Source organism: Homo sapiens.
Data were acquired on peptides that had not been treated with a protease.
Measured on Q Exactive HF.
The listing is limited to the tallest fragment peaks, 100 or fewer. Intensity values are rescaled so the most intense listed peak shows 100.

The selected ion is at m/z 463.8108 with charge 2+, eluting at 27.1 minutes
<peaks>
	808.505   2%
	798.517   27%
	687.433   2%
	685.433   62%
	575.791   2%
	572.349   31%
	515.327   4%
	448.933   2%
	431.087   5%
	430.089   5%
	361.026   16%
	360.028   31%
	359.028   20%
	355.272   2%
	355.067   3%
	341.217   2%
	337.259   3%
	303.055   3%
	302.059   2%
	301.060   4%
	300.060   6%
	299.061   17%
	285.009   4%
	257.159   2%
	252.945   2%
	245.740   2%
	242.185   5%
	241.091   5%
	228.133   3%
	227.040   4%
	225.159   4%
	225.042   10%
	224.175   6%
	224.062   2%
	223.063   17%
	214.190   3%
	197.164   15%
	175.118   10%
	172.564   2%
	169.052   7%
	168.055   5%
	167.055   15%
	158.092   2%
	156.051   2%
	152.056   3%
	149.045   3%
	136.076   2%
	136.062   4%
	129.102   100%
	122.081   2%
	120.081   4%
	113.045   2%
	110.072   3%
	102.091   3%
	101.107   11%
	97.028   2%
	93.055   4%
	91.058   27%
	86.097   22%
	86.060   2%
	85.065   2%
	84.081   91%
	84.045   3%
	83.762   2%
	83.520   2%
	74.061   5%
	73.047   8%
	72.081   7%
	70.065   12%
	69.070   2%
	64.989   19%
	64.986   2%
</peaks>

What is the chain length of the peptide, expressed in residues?
It has 9 residues.

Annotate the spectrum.
175.118 → y(1)
515.327 → y(5)
572.349 → y(6)
685.433 → y(7)
798.517 → y(8)
242.185 → b(2)
355.272 → b(3)
158.092 → y(1)-NH3
257.159 → y(2)-NH3
224.175 → b(2)-H2O
225.159 → b(2)-NH3
337.259 → b(3)-H2O
101.107 → a(1)
214.190 → a(2)
228.133 → int(LGG)
341.217 → int(LLGG)
72.081 → imm. V
84.081 → imm. K-NH3
86.097 → imm. L/I

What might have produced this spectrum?
KLLGGLAVR
Posterior probability: 98%